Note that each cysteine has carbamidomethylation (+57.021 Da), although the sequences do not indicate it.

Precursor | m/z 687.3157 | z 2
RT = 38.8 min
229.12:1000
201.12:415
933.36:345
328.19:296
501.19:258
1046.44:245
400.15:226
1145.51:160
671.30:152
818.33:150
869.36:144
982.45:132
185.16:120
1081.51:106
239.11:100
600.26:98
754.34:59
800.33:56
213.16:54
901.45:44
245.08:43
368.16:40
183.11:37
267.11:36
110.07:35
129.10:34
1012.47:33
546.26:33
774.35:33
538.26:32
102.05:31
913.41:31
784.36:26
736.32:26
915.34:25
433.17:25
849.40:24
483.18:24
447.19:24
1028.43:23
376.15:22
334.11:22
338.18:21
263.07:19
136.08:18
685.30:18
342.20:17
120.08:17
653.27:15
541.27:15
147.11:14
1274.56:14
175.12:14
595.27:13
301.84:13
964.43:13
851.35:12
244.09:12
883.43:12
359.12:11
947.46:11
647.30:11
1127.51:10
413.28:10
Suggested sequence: VEVLDM[Oxidation]AVTHED (prob. 99%)
Chemical formula: C57H92N14O23S
Theoretical neutral mass: 1372.6180 Da
Explained intensity: 88%
Bond coverage: 9 of 11
From protein: Ribosome maturation protein SDO1 (SMACR_01910, A0A8S8ZYL1)
Position in protein: 304-315
Organism: Sordaria macrospora
Residues the ladder does not order: H10-D12
Peak annotations:
229.12:1000 b2
201.12:415 a2
933.36:345 y8
328.19:296 b3
501.19:258 y4
1046.44:245 y9
400.15:226 y3
1145.51:160 y10
671.30:152 y6
818.33:150 y7
869.36:144 y8-CH4SO
982.45:132 y9-CH4SO
185.16:120 internal VL-CO
1081.51:106 y10-CH4SO
239.11:100 internal TH
600.26:98 y5
754.34:59 y7-CH4SO
800.33:56 y7-H2O
213.16:54 internal VL
901.45:44 unassigned
245.08:43 y2-H2O
368.16:40 internal THE
183.11:37 unassigned
267.11:36 internal HE
110.07:35 immonium H
129.10:34 unassigned
1012.47:33 unassigned
546.26:33 unassigned
774.35:33 unassigned
538.26:32 unassigned
102.05:31 unassigned
913.41:31 unassigned
784.36:26 unassigned
736.32:26 unassigned
915.34:25 unassigned
433.17:25 internal DM[Oxidation]AV
849.40:24 unassigned
483.18:24 y4-H2O
447.19:24 internal LDM[Oxidation]A
1028.43:23 y9-H2O
376.15:22 internal LDM[Oxidation]
334.11:22 internal DM[Oxidation]A
338.18:21 internal VTH
263.07:19 internal DM[Oxidation]
136.08:18 unassigned
685.30:18 unassigned
342.20:17 internal EVL
120.08:17 unassigned
653.27:15 unassigned
541.27:15 unassigned
147.11:14 unassigned
1274.56:14 y11
175.12:14 unassigned
595.27:13 unassigned
301.84:13 unassigned
964.43:13 unassigned
851.35:12 unassigned
244.09:12 unassigned
883.43:12 unassigned
359.12:11 unassigned
947.46:11 unassigned
647.30:11 unassigned
1127.51:10 y10-H2O
413.28:10 unassigned

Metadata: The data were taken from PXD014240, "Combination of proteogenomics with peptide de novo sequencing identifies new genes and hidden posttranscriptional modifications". The origin of the sample is Sordaria macrospora. Conditions of this sample: strain: R19027 (wild type); genotype: wild type; genome: PRJNA391581; material: mycelium; time: 7 days; medium: BMM liquid medium; method: trypsin digestion, pH 8. Digested with trypsin.